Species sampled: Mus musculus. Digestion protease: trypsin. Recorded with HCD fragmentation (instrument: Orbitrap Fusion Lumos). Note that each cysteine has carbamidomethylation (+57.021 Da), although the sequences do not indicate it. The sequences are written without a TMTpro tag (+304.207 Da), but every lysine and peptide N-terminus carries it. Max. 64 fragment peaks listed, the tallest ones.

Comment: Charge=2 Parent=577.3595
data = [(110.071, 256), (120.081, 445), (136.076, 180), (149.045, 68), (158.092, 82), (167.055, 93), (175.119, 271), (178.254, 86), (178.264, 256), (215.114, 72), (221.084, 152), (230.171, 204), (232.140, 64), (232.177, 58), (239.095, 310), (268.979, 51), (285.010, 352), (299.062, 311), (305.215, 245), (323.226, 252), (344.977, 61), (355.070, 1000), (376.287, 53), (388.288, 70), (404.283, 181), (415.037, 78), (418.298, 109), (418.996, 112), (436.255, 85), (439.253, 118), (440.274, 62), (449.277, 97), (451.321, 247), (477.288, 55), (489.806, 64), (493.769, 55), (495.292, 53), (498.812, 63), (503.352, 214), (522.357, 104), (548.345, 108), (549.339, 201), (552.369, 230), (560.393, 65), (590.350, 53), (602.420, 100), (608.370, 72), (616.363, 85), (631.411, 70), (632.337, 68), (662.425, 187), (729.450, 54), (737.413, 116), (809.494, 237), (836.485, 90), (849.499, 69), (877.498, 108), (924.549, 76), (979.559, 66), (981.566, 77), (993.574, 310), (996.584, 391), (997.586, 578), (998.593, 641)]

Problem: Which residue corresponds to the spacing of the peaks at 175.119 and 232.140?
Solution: Between the peaks lies a gap of 57.021, matching glycine (G), for which the residue mass is 57.021.

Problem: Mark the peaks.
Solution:
120.081 → Imm-F
158.092 → y1-NH3
175.119 → y1
215.114 → y2-NH3
232.140 → y2
305.215 → intact tag
436.255 → b1
549.339 → b2
662.425 → b3
809.494 → b4

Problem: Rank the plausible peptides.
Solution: MLLFLGR - near certain, 99%

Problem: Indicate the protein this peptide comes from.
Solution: Protein Z-dependent protease inhibitor (Serpina10, Q8R121), residues 435 to 441.

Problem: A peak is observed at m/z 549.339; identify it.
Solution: The ion at m/z 549.339 is b2, corresponding to the first 2 residues (ML), charge 1+.

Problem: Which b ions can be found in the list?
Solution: b1, b2, b3 and b4.

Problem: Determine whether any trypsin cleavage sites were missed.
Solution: No.